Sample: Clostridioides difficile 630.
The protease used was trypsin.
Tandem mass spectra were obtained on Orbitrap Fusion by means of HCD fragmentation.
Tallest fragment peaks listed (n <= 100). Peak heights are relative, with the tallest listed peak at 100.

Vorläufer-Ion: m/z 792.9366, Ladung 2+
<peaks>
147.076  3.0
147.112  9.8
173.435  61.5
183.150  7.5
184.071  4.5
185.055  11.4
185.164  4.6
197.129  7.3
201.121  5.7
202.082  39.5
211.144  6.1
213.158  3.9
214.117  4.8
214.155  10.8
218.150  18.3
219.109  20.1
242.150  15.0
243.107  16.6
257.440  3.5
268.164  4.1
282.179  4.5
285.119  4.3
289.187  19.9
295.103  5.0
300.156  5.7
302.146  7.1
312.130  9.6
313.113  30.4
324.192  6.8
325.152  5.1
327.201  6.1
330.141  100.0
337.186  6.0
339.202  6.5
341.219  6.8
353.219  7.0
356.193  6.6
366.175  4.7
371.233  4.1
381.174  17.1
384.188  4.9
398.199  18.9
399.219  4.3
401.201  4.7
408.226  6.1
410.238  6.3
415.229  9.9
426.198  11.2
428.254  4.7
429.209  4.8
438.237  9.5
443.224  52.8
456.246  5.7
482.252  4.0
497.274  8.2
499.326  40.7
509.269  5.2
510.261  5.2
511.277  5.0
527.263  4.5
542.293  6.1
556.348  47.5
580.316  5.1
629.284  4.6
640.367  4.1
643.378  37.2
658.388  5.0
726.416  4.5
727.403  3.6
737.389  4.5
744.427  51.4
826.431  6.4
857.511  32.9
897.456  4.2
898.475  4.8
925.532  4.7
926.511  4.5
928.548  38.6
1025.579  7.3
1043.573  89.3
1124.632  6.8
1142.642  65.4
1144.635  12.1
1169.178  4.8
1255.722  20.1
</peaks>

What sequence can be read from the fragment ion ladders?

The precursor, m/z 792.9366 with charge state 2+, has neutral mass 1583.859 Da.

Stepping through the y ions from the C-terminus, beginning from water plus a proton (19.018):
y1 147.112: +128.094 = K
y2 218.150: +71.038 = A
y3 289.187: +71.037 = A
y5 499.326: +210.139 = perhaps L/I + P (order unknown)
y6 556.348: +57.022 = G
y7 643.378: +87.030 = S
y8 744.427: +101.049 = T
y9 857.511: +113.084 = L/I
y10 928.548: +71.037 = A
y11 1043.573: +115.025 = D
y12 1142.642: +99.069 = V
y13 1255.722: +113.080 = L/I
Intact peptide (MH+) less the final y ion: 329.14 = unidentified residues

b ions in order from the N-terminus, measured from a proton (1.007):
b2 202.082: +201.075 = perhaps N + S (order unknown)
b3 330.141: +128.059 = Q
b4 443.224: +113.083 = L/I
b5 542.293: +99.069 = V

From these steps alone: [gap 201.075]QLVDALTSG[gap 210.139]AAK. Leu and Ile weigh the same, so both are written L.

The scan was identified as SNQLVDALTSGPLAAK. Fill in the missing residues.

Gap 201.075 -> SN (201.075)
Gap 210.139 -> PL (210.137)
Calculated mass 1583.852 Da; observed 1583.859 Da.

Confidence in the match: very strong
Identified fragments: {"y1": 147.112, "internal-PL-CO": 183.150, "b2-H2O": 184.071, "b2-NH3": 185.055, "internal-LV-CO": 185.164, "y2-NH3": 201.121, "b2": 202.082, "internal-PL": 211.144, "internal-LV": 213.158, "internal-QL-CO": 214.155, "y2": 218.150, "internal-QL": 242.150, "internal-NQ": 243.107, "internal-GPL": 268.164, "internal-PLA": 282.179, "y3": 289.187, "internal-DAL": 300.156, "a3": 302.146, "b3-H2O": 312.130, "b3-NH3": 313.113, "b3": 330.141, "internal-GPLA": 339.202, "internal-QLV": 341.219, "internal-PLAA": 353.219, "internal-NQL": 356.193, "internal-DALT": 401.201, "a4": 415.229, "b4-NH3": 426.198, "b4": 443.224, "internal-QLVD": 456.246, "y5": 499.326, "b5": 542.293, "y6": 556.348, "y7": 643.378, "y8-H2O": 726.416, "y8-NH3": 727.403, "y8": 744.427, "y9": 857.511, "y10": 928.548, "y11": 1043.573, "y12-H2O": 1124.632, "y12": 1142.642, "y13": 1255.722}